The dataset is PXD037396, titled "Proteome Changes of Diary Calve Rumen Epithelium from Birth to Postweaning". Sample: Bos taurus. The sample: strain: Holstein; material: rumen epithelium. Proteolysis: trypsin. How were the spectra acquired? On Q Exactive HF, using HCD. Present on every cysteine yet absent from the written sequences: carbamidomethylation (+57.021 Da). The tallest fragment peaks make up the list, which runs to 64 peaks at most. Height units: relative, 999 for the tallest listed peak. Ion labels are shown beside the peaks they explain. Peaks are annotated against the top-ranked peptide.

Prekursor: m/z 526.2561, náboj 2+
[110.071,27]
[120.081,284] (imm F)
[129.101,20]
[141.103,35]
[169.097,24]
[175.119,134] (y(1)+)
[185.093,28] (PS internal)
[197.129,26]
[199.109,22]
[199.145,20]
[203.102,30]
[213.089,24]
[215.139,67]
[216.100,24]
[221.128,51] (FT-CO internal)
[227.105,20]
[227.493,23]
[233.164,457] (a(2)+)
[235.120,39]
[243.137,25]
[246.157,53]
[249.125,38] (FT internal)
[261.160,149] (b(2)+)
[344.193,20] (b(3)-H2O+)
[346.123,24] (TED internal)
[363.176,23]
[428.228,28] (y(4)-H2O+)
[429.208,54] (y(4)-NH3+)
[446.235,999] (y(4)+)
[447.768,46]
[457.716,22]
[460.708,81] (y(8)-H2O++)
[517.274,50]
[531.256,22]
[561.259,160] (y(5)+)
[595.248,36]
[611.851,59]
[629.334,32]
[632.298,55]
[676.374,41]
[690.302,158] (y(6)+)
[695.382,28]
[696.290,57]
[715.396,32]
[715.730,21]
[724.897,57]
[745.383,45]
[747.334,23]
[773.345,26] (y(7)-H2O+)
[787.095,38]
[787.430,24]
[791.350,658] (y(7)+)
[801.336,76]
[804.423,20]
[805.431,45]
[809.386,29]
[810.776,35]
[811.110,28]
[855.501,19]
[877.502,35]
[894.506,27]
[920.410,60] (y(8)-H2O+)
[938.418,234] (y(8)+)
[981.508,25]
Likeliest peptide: IFTEDPSSR (99%)
Modifications: none; Formula: C45H70N12O17; Cleavages seen: 6 of 8; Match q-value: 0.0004; Protein match: Desmoglein 3 (DSG3, E1BM91); Position in protein: 978-986; Order not shown by the fragments: P6-S8